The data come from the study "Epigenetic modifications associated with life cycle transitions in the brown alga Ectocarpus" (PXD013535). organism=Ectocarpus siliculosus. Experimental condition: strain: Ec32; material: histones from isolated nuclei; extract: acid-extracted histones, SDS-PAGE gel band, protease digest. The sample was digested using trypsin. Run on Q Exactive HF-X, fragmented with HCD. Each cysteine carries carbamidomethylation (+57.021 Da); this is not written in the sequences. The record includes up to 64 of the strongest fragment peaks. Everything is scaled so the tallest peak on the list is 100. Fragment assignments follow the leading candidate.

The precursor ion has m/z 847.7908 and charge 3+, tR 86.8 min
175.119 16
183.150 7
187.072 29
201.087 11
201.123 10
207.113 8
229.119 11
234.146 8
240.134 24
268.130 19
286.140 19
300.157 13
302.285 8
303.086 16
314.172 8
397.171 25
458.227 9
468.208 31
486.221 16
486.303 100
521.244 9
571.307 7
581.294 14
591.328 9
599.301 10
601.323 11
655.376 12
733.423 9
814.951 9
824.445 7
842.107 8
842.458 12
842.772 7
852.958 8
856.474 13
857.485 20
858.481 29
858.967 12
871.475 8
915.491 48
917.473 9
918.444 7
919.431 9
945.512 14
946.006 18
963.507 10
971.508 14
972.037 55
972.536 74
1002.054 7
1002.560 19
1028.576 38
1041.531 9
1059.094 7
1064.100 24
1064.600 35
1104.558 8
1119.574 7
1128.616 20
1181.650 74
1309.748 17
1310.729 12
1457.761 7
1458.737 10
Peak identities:
ion	m/z
y1	175.119
y4	486.303
y5	601.323
y8	971.508
y10	1181.650
y10++	591.328
y11	1309.748
y11++	655.376
y13++	733.423
y14++	814.951
y15++	858.481
y16++	915.491
y17++	972.037
y18++	1028.576
y19++	1064.100
y20++	1128.616
b2	187.072
b3	286.140
b5	486.221
b6	599.301
b14	1457.761
y17-NH3++	963.507
b3-H2O	268.130
b4-H2O	397.171
b5-H2O	468.208
b6-H2O	581.294
a5	458.227
a6	571.307
p-NH3+++	842.107
EA internal	201.087
VE-CO internal	201.123
VE internal	229.119
VEA internal	300.157
EAI internal	314.172
y17++ 13C	972.536
y19++ 13C	1064.600
First choice: EGVEAILNSYGVKPIEQIDPLTR 99%
Chemical formula: C113H185N29O37
Precursor error: +0.8 ppm
Cleavages seen: 16 of 22
Precursor neutral mass: 2540.351 Da